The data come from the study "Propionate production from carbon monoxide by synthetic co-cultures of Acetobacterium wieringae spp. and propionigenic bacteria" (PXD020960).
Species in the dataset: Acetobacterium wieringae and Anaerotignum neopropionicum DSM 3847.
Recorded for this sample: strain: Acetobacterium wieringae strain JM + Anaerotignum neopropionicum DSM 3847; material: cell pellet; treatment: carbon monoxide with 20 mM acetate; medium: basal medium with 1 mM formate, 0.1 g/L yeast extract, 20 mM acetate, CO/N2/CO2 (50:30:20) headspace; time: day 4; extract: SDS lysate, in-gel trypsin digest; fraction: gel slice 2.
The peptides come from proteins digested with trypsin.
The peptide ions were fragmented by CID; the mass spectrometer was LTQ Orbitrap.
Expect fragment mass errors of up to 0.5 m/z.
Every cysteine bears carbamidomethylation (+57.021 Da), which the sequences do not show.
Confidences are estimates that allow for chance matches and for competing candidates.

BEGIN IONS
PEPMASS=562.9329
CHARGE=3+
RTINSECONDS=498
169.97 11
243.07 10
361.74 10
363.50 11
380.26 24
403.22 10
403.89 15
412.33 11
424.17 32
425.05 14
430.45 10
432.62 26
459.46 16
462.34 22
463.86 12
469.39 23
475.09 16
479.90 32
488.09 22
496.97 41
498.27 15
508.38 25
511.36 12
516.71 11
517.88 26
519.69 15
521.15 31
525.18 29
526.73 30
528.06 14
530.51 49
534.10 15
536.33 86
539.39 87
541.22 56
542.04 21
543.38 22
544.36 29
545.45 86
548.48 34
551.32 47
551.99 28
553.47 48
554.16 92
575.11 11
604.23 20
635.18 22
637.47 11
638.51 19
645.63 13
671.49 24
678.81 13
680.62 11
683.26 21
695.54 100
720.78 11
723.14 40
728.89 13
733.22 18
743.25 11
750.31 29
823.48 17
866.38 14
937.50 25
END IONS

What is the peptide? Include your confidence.
KNHQEINQGVM[Oxidation]CGR
Probability: 0.99

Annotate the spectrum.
{"b2": 243.07, "b3": 380.26, "y7++": 412.33, "y8++": 469.39, "b8++": 496.97, "b4": 508.38, "y4-H2O": 521.15, "y4": 539.39, "b10++": 575.11, "b5": 637.47, "y5": 638.51, "y6": 695.54, "y12++": 723.14, "b6": 750.31, "y7": 823.48, "y8": 937.50}

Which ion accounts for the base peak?
The signal at m/z 695.54 is annotated y6: the last 6 residues (GVMCGR), charge 1+.

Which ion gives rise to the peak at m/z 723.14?
m/z 723.14 is assigned as y12++, that is, the last 12 residues (HQEINQGVMCGR), charge 2+.

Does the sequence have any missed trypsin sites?
1; cleavage was missed after K1.